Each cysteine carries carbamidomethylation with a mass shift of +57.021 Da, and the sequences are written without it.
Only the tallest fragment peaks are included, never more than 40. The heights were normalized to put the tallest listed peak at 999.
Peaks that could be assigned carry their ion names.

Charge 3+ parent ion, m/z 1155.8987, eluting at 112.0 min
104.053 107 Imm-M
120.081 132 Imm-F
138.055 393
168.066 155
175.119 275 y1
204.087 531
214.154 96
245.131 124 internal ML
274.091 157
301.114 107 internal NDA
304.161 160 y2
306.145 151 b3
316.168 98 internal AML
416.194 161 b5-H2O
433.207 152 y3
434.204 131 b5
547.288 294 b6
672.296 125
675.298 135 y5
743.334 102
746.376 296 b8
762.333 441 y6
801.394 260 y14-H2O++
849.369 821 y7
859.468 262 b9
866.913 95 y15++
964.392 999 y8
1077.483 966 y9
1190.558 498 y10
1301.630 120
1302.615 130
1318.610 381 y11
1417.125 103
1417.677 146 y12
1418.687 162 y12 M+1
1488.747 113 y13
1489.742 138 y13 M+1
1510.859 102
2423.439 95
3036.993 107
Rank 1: SFAAGIQALGGTNINDAMLMAVQLLDSSNQEER picked at isotope +1 0.90
PTMs: none; Chemical formula: C145H238N42O52S2; Monoisotopic mass: 3463.6712 Da

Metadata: The sample was taken from Homo sapiens. Sample details: material: cerebrospinal fluid; method: label-free nanoLC-MS/MS, Q Exactive DDA Top12. Fragmentation technique: HCD.